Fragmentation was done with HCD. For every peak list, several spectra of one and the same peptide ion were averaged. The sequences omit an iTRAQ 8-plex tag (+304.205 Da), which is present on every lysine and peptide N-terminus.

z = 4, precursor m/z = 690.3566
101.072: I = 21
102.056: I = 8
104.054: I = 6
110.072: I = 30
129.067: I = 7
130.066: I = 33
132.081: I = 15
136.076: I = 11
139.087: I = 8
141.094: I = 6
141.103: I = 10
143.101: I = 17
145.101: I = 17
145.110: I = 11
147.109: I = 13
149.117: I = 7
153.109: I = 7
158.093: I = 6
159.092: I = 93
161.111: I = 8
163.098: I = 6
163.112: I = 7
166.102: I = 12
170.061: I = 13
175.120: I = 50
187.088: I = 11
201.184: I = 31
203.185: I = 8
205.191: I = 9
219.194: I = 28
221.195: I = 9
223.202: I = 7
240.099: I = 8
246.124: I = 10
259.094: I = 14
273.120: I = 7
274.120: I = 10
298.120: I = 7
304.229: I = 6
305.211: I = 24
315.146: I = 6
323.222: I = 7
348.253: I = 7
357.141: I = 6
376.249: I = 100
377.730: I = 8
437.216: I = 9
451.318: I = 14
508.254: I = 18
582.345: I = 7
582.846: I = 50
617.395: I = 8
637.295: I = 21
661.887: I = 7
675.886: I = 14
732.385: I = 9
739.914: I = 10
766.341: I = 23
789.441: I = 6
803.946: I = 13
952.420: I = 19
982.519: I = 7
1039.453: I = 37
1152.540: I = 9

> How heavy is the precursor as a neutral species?
The expression (m/z − 1.00728) × 4 evaluates to 2757.397 Da.

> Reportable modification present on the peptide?
The answer is no.

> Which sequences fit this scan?
APGSDKWQQISWEEAFDR - almost certain

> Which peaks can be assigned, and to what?
101.072 [imm Q]; 102.056 [imm E]; 158.093 [y(1)-NH3]; 159.092 [imm W]; 175.120 [y(1)]; 246.124 [internal SW-CO]; 259.094 [internal EE]; 273.120 [y(2)-NH3]; 274.120 [internal SW]; 305.211 [whole tag]; 315.146 [internal WQ]; 348.253 [a(1)]; 357.141 [internal PGSD]; 376.249 [b(1)]; 437.216 [y(3)]; 508.254 [y(4)]; 582.846 [b(6)++]; 637.295 [y(5)]; 675.886 [b(7)++]; 732.385 [b(5)]; 739.914 [b(8)++]; 766.341 [y(6)]; 789.441 [internal PGSDK]; 803.946 [b(9)++]; 952.420 [y(7)]; 1039.453 [y(8)]; 1152.540 [y(9)]

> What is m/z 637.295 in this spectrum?
m/z 637.295 corresponds to y(5), i.e. the last 5 residues (EAFDR), charge 1+.

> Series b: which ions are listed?
b1, b5, b6, b7, b8 and b9.

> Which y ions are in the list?
y1, y3, y4, y5, y6, y7, y8 and y9.

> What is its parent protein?
Formate dehydrogenase-O major subunit (fdoG, P32176), residues 115 to 132.